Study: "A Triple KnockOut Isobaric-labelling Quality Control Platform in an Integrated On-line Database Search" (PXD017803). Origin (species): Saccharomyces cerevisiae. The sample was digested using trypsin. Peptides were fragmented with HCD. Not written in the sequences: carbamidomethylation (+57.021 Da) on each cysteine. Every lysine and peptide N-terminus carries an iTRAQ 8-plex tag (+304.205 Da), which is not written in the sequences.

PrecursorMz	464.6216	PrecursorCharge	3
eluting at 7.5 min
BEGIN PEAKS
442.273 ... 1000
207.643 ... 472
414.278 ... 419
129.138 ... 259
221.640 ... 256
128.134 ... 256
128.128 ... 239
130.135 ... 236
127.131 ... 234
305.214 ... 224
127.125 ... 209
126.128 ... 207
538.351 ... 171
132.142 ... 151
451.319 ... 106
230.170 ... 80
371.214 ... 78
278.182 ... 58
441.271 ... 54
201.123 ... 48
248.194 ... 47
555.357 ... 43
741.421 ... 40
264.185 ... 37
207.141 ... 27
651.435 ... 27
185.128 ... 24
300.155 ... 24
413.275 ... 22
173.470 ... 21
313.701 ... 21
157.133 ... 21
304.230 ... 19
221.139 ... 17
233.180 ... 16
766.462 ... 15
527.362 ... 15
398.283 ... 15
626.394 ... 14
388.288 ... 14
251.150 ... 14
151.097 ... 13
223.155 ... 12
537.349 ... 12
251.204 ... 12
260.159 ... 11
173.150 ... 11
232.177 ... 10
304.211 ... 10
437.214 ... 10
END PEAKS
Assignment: HLADLSK (prob. 0.99)
Formula: C48[13C]14H106N16[15N]2O17; Monoisotopic mass: 1390.8394 Da; Precursor mass error: +2.6 ppm; Cleavages seen: 6 of 6; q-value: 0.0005; Precursor neutral mass: 1390.843 Da; Order taken from the database: none
Peak assignments:
442.27,b1
414.28,a1
221.64,b1²⁺
305.21,cleaved tag
538.35,y2
451.32,y1
371.21,b4²⁺
278.18,b2²⁺
201.12,int. LS
555.36,b2
741.42,b4
651.44,y3
185.13,int. LA
300.16,int. LAD
313.70,b3²⁺
157.13,int. LA-CO
766.46,y4
527.36,a2
626.39,b3
537.35,b2-H2O